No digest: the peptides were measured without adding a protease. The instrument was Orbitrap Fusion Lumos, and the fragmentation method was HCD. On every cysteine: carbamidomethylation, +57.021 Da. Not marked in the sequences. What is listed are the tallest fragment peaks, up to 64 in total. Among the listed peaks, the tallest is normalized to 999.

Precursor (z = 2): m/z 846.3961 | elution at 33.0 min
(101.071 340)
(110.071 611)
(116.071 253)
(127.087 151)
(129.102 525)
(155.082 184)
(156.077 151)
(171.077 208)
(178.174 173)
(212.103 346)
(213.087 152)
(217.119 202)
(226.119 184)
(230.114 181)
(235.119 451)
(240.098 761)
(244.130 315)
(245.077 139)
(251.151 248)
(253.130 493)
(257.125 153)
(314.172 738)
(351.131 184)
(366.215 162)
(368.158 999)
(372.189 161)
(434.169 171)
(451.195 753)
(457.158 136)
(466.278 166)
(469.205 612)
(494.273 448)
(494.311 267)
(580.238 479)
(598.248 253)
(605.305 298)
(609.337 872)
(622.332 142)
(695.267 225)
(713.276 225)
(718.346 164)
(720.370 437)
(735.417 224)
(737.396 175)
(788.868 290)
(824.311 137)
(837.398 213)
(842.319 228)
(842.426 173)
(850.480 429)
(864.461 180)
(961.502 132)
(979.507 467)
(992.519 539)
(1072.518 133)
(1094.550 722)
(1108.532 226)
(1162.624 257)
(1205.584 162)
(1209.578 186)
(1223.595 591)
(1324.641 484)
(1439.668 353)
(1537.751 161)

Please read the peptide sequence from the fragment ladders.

Precursor (2+) at m/z 846.3961: neutral mass 1690.778 Da.

The y ladder begins at 19.018 (water plus a proton) and is read from the C-terminus:
y1 116.071: +97.053 = P
y2 253.130: +137.059 = H
y3 366.215: +113.085 = L/I
y4 494.311: +128.096 = K
y5 609.337: +115.026 = D
y6 737.396: +128.059 = Q
y7 850.480: +113.084 = L/I
y9 1094.550: +244.070 = a mass that would fit D + E, or M(+15.99) + P
y10 1223.595: +129.045 = E
y11 1324.641: +101.046 = T
MH+ minus the last y ion: 367.14 = residues not identified by this step

Stepping through the b ions from the N-terminus, beginning from a proton (1.007):
b(n) 240.098: +239.091 = residues not identified by this step
b(n) 368.158: +128.060 = Q
b(n) 469.205: +101.047 = T
b(n) 598.248: +129.043 = E
b(n) 713.276: +115.028 = D
b(n) 842.319: +129.043 = E
b(n) 1439.668: +597.349 = residues not identified by this step
Subtracting water and the last b ion from MH+: 234.11 = a mass that would fit A + Y, or F + S, or H + P

Combined: (239.091 Da)QTEDELQDKLHP. These steps give only the mass of each gap. Read L as L or I.

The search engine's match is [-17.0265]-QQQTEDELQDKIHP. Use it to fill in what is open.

[-17.0265]-QQ weighs 239.091, for the gap of 239.091.
The peptide's calculated mass is 1690.780 Da.

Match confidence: high, 99%
Peak annotations: 101.071 imm. Q | 110.071 imm. H | 116.071 y1 | 212.103 a2 | 230.114 int(QT) | 235.119 y2-H2O | 240.098 b2 | 244.130 int(DK) | 245.077 int(ED) | 251.151 int(IH) | 253.130 y2 | 257.125 int(QQ) | 351.131 b3-NH3 | 366.215 y3 | 368.158 b3 | 372.189 int(QDK) | 451.195 b4-H2O | 469.205 b4 | 494.273 int(DKIH) | 494.311 y4 | 580.238 b5-H2O | 598.248 b5 | 609.337 y5 | 695.267 b6-H2O | 713.276 b6 | 718.346 y12-NH3++ | 720.370 y6-NH3 | 737.396 y6 | 788.868 b13++ | 824.311 b7-H2O | 837.398 p-H2O++ | 842.319 b7 | 850.480 y7 | 1094.550 y9 | 1205.584 y10-H2O | 1223.595 y10 | 1324.641 y11 | 1439.668 b12